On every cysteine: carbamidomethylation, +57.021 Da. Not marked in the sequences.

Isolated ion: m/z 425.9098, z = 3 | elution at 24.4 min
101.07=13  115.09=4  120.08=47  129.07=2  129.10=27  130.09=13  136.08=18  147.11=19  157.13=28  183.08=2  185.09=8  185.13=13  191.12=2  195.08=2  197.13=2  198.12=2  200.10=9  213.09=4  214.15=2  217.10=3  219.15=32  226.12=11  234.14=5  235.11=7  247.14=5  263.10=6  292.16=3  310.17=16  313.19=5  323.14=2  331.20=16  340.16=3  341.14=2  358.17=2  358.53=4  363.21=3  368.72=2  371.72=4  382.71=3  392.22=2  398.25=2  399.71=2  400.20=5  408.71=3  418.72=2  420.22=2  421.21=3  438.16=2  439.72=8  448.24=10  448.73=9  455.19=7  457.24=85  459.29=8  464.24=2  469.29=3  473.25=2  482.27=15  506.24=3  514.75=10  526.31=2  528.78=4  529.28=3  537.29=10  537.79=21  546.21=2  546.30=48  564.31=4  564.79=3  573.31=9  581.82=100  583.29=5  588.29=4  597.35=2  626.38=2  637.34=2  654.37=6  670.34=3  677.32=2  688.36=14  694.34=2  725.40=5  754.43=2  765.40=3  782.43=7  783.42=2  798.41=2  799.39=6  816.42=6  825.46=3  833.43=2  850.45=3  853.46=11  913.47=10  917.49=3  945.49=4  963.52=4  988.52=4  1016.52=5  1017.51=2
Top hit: LAQIRQQQYK
Probability: 99%
Elemental formula: C56H94N18O16; Calculated mass: 1274.7095 Da; Error: -1.5 ppm; Backbone bonds with an ion: 6 of 9; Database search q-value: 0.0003; Precursor neutral mass: 1274.708 Da; Order not shown by the fragments: R5-Q8
What each peak is: immonium Q at 101.07, y1-H2O at 129.10, y1-NH3 at 130.09, immonium Y at 136.08, y1 at 147.11, a2 at 157.13, b2 at 185.13, y2-H2O at 292.16, y2 at 310.17, b3 at 313.19, int QIR at 398.25, y3-H2O at 420.22, y3-NH3 at 421.21, int AQIR at 469.29, y7^2 at 482.27, int QIRQ at 526.31, y8-NH3^2 at 537.79, y8^2 at 546.30, y9-NH3^2 at 573.31, y9^2 at 581.82, y5-NH3 at 677.32, y6-NH3 at 833.43, y6 at 850.45
Looks chimeric with: VFDPQNDKPSK, 3+, precursor 425.55. Ions: y2 at 234.14, b2 at 247.14, y3 at 331.20, y4 at 459.29, y6 at 688.36, y7 at 816.42, y8 at 913.47

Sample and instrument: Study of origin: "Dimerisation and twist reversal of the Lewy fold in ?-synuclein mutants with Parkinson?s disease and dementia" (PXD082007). The specimen is from Homo sapiens. Conditions of this sample: material: brain; extract: sarkosyl-insoluble fraction; method: label-free LC-MS/MS, Q Exactive Plus. enzyme=trypsin. Fragmentation | HCD.